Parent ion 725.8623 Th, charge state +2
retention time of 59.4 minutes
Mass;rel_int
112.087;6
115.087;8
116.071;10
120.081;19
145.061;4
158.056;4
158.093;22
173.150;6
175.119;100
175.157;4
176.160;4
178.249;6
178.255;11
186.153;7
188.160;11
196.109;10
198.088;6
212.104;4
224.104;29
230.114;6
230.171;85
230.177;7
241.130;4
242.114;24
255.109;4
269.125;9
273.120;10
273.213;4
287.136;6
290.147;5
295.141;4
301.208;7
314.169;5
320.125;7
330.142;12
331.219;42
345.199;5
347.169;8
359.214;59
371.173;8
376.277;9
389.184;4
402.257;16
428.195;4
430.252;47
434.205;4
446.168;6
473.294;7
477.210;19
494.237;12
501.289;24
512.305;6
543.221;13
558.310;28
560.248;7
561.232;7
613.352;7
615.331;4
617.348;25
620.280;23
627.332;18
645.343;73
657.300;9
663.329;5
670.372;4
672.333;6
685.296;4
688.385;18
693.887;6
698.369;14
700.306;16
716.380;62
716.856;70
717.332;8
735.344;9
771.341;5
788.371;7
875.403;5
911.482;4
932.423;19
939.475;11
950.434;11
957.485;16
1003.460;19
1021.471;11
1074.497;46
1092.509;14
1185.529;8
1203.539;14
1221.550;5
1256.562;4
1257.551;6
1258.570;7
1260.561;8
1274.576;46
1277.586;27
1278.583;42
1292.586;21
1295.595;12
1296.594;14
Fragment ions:
112.087  imm R-NH3
120.081  imm F
145.061  int. GS
158.093  y1-NH3
175.119  y1
230.171  intact tag
242.114  int. P(+15.99)Q
273.120  y2-NH3
287.136  int. AAGS
290.147  y2
320.125  int. FGD
330.142  y3-NH3
331.219  a1
347.169  y3
359.214  b1
389.184  int. P(+15.99)QF
402.257  a2
430.252  b2
473.294  a3
477.210  y4-NH3
494.237  y4
501.289  b3
558.310  b4
561.232  int. P(+15.99)QFGD
617.348  a5
627.332  b5-H2O
645.343  b5
688.385  a6
698.369  b6-H2O
716.380  b6
716.856  precursor-H2O²⁺
717.332  y6-H2O
735.344  y6
788.371  y7-H2O
875.403  y8-H2O
932.423  y9-H2O
939.475  b8-H2O
950.434  y9
957.485  b8
1003.460  y10-H2O
1021.471  y10
1074.497  y11-H2O
1092.509  y11
First choice: (+229.16)-EAAGSAP(+15.99)QFGDR
Confidence: 0.70
Neutral mass: 1449.710 Da

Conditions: Sampled organism(s): Desulfitobacterium hafniense DCB-2. Sample conditions: strain: DCB-2; material: cells; extract: OFF-Gel peptide fraction; fraction: 01. Enzyme used for proteolysis: trypsin. How were the spectra acquired? On Orbitrap Fusion Lumos, using HCD.